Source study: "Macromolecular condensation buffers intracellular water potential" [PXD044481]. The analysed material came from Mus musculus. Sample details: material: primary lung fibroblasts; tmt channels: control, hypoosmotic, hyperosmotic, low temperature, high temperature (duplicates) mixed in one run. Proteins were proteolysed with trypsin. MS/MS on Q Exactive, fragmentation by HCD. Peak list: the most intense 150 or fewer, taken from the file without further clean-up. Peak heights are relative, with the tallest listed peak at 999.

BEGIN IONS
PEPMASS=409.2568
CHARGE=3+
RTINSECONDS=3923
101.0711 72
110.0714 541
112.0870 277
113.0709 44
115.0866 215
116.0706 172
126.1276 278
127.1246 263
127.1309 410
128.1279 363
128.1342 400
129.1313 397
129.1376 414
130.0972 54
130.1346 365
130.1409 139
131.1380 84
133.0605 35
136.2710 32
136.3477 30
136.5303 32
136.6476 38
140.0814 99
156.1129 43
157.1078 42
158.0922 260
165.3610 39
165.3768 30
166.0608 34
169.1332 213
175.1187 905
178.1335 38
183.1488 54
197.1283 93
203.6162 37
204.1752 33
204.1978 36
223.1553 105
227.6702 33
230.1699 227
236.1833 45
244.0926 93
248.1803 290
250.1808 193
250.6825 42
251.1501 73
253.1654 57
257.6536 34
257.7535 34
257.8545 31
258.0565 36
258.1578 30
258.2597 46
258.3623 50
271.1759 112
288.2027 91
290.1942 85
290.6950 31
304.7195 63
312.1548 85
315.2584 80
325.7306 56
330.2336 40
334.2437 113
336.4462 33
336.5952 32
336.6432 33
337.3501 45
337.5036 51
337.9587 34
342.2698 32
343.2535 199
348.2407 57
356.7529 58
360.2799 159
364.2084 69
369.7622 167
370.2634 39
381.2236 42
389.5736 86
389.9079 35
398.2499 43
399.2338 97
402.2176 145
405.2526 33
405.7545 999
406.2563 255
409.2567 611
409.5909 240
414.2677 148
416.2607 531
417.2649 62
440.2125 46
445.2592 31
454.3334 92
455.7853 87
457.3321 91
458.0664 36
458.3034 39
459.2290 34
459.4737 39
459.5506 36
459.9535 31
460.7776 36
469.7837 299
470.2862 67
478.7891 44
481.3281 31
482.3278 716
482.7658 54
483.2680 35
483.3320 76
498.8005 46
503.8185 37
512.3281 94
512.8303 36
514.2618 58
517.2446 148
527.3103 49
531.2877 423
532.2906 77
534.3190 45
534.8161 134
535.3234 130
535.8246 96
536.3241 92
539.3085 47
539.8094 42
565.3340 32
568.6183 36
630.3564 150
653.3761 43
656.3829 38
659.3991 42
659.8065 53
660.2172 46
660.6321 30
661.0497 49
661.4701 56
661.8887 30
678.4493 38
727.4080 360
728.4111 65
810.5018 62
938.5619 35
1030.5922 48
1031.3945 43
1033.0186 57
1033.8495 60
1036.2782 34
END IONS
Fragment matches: 175.12 [y1] | 288.20 [y2] | 416.26 [y3] | 531.29 [y4] | 630.36 [y5] | 727.41 [y6] | 364.21 [y6++] | 343.25 [b1] | 250.18 [b2++] | 348.24 [b4++] | 810.50 [b5] | 405.75 [b5++] | 938.56 [b6] | 469.78 [b6++] | 157.11 [y1-H2O] | 158.09 [y1-NH3] | 271.18 [y2-NH3] | 398.25 [y3-H2O] | 399.23 [y3-NH3] | 514.26 [y4-NH3] | 482.33 [b2-NH3] | 290.19 [b3-NH3++] | 678.45 [b4-NH3] | 460.78 [b6-H2O++] | 315.26 [a1] | 409.26 [prec+++] | 169.13 [internal PV-CO] | 197.13 [internal PV] | 244.09 [internal DQ] | 312.15 [internal PVD] | 440.21 [internal PVDQ] | 101.07 [imm Q] | 112.09 [imm R-NH3] | 230.17 [whole tag] | 126.13 [reporter] | 127.12 [reporter] | 127.13 [reporter] | 128.13 [reporter] | 128.13 [reporter] | 129.13 [reporter] | 129.14 [reporter] | 130.13 [reporter] | 130.14 [reporter] | 131.14 [reporter] | 250.68 [b2++ isotope] | 290.70 [b3-NH3++ isotope] | 406.26 [b5++ isotope] | 409.59 [prec+++ isotope] | 417.26 [y3 isotope] | 470.29 [b6++ isotope] | 483.33 [b2-NH3 isotope] | 532.29 [y4 isotope] | 728.41 [y6 isotope]
Call: (+229.16)-LRPVDQLR
Est. probability: 99%
Could also be: none found
Mods: a TMT 6/10/11-plex tag on the N-terminus
Formula: C51[13C]4H97N16[15N]O14
Calculated mass: 1224.7505 Da
Explained intensity: 65%
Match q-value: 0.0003
Source protein: Nuclear pore complex protein Nup155 (Nup155, Q99P88)
Residues: 514-521
Species: Mus musculus
Observed mass: 1224.749 Da
Residues the ladder does not order: none